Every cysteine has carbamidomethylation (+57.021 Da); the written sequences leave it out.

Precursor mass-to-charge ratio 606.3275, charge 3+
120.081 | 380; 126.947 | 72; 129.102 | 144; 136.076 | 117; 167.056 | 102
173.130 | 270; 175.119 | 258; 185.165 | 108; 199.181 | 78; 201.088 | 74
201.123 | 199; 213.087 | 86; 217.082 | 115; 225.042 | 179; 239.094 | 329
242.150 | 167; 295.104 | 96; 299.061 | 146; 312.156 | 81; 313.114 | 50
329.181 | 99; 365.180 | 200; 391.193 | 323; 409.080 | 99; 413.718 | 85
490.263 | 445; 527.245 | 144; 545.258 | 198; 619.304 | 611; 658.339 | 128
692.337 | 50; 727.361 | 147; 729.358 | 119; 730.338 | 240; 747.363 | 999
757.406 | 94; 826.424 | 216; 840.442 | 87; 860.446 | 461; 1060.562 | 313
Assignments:
175.119: y1 +R
391.193: y3 +SE
490.263: y4 +V
619.304: y5 +E
747.363: y6 +Q
860.446: y7 +L
1060.562: y9 +SL
201.123: b2 +LS
545.258: b5 +ESQ
658.339: b6 +L
757.406: b7 +V
729.358: y6-18
730.338: y6-17
365.180: y6-18(2+)
312.156: b3-18
527.245: b5-18
826.424: b8-18
173.130: a2
217.082: internal-SE
242.150: internal-QL
329.181: internal-SQL
Leading candidate: LSESQLVSLLQEVSER
ID confidence: 0.99
Chemical formula: C77H133N21O29
Calculated monoisotopic mass: 1815.9578 Da
Matched intensity: 70%
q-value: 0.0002
Species: Stylophora pistillata
Precursor neutral mass: 1815.961 Da
Residues the ladder does not order: L1-S2, E3-Q5, S8-L9, S14-E15

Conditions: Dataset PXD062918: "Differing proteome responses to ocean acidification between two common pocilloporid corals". This sample is of Stylophora pistillata origin. Sample details: material: whole body tissue; treatment: seawater pCO2 ~940 ppm; time: 62 days; medium: seawater at 28 C; method: Q Exactive HF, label-free. Digestion enzyme: trypsin. Fragmentation was carried out by HCD.